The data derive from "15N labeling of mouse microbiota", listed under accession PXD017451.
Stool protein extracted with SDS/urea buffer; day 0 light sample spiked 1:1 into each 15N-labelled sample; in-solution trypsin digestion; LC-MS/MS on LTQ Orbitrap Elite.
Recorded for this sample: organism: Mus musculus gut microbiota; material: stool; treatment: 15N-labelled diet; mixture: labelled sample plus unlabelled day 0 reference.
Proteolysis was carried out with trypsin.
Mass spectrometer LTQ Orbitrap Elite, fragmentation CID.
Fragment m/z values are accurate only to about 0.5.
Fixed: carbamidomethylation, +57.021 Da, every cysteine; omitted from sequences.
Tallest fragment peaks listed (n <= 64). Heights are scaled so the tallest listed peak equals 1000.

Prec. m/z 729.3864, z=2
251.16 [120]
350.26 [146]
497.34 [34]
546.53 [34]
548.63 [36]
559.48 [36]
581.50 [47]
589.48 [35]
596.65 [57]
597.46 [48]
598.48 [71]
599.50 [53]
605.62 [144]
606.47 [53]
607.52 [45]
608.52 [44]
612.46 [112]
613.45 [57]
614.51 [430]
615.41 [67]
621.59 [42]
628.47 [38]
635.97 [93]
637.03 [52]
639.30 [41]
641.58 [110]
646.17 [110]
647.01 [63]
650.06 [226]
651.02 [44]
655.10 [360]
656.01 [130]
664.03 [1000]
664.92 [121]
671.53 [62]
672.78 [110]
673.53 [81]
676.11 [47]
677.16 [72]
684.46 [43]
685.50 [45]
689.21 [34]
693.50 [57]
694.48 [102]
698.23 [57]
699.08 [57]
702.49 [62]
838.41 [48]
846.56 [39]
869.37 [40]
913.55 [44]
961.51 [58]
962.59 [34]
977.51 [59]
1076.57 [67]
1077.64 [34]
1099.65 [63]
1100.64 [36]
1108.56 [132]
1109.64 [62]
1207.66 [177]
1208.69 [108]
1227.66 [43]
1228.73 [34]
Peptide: IHVFDKETEQVI - high
PTMs: none
Formula: C66H104N16O21
Precursor mass error: +1.4 ppm
Explained intensity: 54%
Bond coverage: 8 of 11
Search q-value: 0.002
Precursor neutral mass: 1456.758 Da
Cleavage: one end was not made by the enzyme
Stretches of unproven order: K6-E7, T8-E9, V11-I12
Peak assignments: 664.03: b11++ or y11-H2O++; 614.51: b10++; 655.10: b11-H2O++; 1207.66: y10+; 350.26: b3+; 1108.56: y9+; 251.16: b2+; 612.46: b5+; 672.78: y11++; 1208.69: y10+ isotope; 1099.65: b9+; 1109.64: y9+ isotope; 961.51: y8+; 613.45: b5+ isotope; 1227.66: b10+; 869.37: b7+; 846.56: y7+; 1100.64: b9+ isotope; 589.48: y5+; 1228.73: b10+ isotope; 497.34: b4+; 962.59: y8+ isotope